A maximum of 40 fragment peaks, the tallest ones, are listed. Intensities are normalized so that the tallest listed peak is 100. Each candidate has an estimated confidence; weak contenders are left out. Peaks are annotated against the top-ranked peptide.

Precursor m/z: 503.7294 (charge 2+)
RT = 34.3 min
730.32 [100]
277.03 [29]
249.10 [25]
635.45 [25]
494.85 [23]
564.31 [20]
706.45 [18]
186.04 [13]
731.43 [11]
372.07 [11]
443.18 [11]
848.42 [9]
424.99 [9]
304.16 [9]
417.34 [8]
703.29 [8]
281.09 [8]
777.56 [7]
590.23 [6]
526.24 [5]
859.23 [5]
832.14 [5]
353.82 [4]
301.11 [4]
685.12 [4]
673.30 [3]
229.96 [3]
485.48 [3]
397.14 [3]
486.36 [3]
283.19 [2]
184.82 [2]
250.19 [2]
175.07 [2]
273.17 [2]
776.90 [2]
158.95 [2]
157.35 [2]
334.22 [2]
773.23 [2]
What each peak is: y3 +YSK (397.14), y4 +E (526.24), y5 +F (673.30), y6 +G (730.32), y7 +E (859.23), b2 +FE (277.03), b6 (773.23), a2 (249.10), precursor-H2O++ (494.85), y6 M+1 (731.43)
Leading candidate: FEGFEYSK
Conf.: secure, 99%
Next best: nothing close
Chemical formula: C48H63N9O15 | Share of listed intensity explained: 51% | Backbone bonds with an ion: 6 of 7 | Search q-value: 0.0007 | From protein: Adenylosuccinate synthetase 1, chloroplastic (PURA1, Q10R17) | Residues: 236-243 | Taxon: Oryza sativa | Residues the ladder does not order: S7-K8

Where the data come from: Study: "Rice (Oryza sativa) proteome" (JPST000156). Species: Oryza sativa. Sample conditions: material: undifferentiated cultured cells; extract: tryptic digest; fraction: SCX flow-through. The peptides come from proteins digested with trypsin. Instrument used: LTQ Orbitrap. Fragmentation used: CID. Fragment masses are of low resolution, good to about 0.5 m/z.